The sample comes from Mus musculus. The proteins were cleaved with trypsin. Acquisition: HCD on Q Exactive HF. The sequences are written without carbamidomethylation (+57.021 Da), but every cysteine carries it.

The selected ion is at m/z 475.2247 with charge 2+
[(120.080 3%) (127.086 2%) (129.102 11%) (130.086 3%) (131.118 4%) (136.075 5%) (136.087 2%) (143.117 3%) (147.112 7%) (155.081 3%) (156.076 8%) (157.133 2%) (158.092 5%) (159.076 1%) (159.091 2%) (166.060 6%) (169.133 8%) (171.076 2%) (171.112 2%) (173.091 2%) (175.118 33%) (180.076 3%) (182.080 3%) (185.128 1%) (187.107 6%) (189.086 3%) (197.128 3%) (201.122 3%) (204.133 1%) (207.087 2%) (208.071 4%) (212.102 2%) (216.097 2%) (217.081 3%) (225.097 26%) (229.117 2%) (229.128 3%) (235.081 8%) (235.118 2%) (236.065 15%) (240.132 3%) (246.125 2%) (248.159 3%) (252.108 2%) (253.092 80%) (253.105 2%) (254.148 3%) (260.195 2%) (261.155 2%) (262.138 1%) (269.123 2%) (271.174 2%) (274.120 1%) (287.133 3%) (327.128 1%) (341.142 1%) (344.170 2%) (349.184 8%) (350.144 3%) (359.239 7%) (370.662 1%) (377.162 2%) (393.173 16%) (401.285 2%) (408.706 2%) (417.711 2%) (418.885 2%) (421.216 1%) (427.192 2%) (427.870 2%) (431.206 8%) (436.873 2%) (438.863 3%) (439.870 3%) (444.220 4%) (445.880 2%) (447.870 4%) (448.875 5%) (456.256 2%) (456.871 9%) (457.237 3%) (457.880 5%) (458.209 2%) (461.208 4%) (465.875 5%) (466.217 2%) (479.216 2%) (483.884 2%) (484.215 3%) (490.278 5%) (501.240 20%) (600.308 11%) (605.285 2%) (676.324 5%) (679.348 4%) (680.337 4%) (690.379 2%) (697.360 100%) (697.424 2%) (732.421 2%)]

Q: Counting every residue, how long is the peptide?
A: A total of 9 residues.

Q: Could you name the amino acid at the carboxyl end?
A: The residue is arginine (R).

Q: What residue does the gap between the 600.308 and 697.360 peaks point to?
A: The distance between the peaks is 97.052, which fits the residue mass of proline (P), 97.053.

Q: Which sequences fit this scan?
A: DHPVGPGDR
Probability: 99%
Could also be: -

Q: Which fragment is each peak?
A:
- 697.360: y7
- 253.092: b2
- 175.118: y1
- 225.097: a2
- 501.240: y5
- 600.308: y6
- 349.184: y7^2
- 235.081: b2-H2O
- 431.206: b4-H2O
- 169.133: PV-CO internal
- 158.092: y1-NH3
- 444.220: y4
- 679.348: y7-H2O
- 680.337: y7-NH3
- 155.081: GP internal
- 254.148: PVG internal
- 197.128: PV internal
- 350.144: b3
- 484.215: y5-NH3
- 466.217: prec-H2O^2
- 127.086: GP-CO internal
- 427.192: y4-NH3
- 408.706: y8-H2O^2
- 235.118: HP internal
- 417.711: y8^2
- 212.102: GPG internal
- 327.128: GPGD internal

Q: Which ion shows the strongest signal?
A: The signal at m/z 697.360 is annotated y7: the last 7 residues (PVGPGDR), charge 1+.